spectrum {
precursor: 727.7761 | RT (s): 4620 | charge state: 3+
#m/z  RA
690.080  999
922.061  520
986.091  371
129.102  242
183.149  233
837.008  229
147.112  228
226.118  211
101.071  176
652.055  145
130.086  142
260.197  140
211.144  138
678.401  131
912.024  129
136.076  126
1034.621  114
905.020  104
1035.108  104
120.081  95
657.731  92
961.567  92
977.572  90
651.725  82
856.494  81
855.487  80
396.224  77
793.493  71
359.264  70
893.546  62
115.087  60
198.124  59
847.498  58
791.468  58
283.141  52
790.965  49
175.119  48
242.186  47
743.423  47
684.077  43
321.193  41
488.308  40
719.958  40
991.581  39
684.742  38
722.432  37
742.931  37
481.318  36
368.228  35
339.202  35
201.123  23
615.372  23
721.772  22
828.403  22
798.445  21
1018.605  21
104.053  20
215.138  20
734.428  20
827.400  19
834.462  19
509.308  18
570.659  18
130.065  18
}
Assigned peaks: 147.112 -> y1, 260.197 -> y2, 359.264 -> y3, 488.308 -> y4, 719.958 -> y12^2, 793.493 -> y13^2, 837.008 -> y14^2, 893.546 -> y15^2, 922.061 -> y16^2, 986.091 -> y17^2, 657.731 -> y17^3, 1034.621 -> y18^2, 690.080 -> y18^3, 211.144 -> b2, 339.202 -> b3, 396.224 -> b4, 509.308 -> b5, 734.428 -> b13^2, 790.965 -> b14^2, 912.024 -> b16^2, 961.567 -> b17^2, 129.102 -> y1-H2O, 130.086 -> y1-NH3, 242.186 -> y2-H2O, 977.572 -> y17-NH3^2, 321.193 -> b3-H2O, 183.149 -> a2, 368.228 -> a4, 721.772 -> precursor-H2O^3, 198.124 -> internal PQ-CO, 201.123 -> internal LS, 226.118 -> internal PQ, 283.141 -> internal PQG, 101.071 -> immonium Q, 120.081 -> immonium F, 791.468 -> b14^2 isotope
ID: LPQGLSFAKRLQQLIEVLK
Chance of being right: 99%
Could also be: none close
Molecular formula: C101H173N27O26 | Error: +0.9 ppm | Bonds covered: 13 of 18 | Protein match: Acrosin (ACR, P10323) | Organism: Homo sapiens | Order not shown by the fragments: A8-Q13

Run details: The sample analysed here came from Homo sapiens. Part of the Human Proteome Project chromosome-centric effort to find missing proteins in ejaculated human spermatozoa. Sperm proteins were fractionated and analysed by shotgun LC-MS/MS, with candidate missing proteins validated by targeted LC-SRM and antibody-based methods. Sample details: material: ejaculated spermatozoa. Digest: trypsin. Method used for fragmentation: HCD.